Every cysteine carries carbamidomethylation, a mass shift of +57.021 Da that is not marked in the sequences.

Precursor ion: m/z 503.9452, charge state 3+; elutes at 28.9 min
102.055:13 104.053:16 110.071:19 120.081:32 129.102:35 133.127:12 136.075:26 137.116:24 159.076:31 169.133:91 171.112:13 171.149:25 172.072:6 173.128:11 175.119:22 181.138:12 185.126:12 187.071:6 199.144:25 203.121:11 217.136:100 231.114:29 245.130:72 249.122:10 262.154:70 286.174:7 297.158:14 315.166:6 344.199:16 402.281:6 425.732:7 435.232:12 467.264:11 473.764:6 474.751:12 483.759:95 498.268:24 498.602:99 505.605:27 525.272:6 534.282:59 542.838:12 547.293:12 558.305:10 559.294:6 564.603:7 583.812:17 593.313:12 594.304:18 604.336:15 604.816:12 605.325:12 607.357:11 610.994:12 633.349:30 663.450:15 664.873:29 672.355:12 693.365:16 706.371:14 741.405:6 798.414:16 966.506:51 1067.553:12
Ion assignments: 175.119 [y1 +R]; 402.281 [y3 +VK]; 604.336 [y5 +SD]; 741.405 [y6 +H]; 798.414 [y7 +G]; 435.232 [y8^2+ +A]; 966.506 [y9 +P]; 483.759 [y9^2+]; 1067.553 [y10 +T]; 534.282 [y10^2+]; 583.812 [y11^2+ +V]; 633.349 [y12^2+ +V]; 245.130 [b2 +LM]; 344.199 [b3 +V]; 474.751 [y9-H2O^2+]; 525.272 [y10-H2O^2+]; 217.136 [a2]; 498.268 [p-NH3^3+]; 171.149 [int(VV-CO)]; 199.144 [int(VV)]; 203.121 [int(MV-CO)]; 231.114 [int(MV)]; 104.053 [M immonium]; 110.071 [H immonium]
Possible identities: {"LMVVTPAGHSDVKR": "99%"}
Modified residues: none
Calculated monoisotopic mass: 1508.8133 Da
Bond coverage: 10 of 13
Neutral mass: 1508.814 Da
Order taken from the database: L1-M2, S10-D11, V12-K13

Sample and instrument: Biological source: Homo sapiens. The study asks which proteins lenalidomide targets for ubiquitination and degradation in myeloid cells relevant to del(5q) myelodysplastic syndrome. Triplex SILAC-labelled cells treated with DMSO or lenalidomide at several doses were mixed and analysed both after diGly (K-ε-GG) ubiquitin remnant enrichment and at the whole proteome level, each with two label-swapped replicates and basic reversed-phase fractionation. Sample conditions: extract: whole proteome; method: triplex SILAC (light/medium/heavy), basic reversed-phase fractionation, Q Exactive; silac mix: light lenalidomide 1 uM, medium lenalidomide 10 uM, heavy DMSO; fraction: 08. Digested with trypsin. Precursors were fragmented using HCD.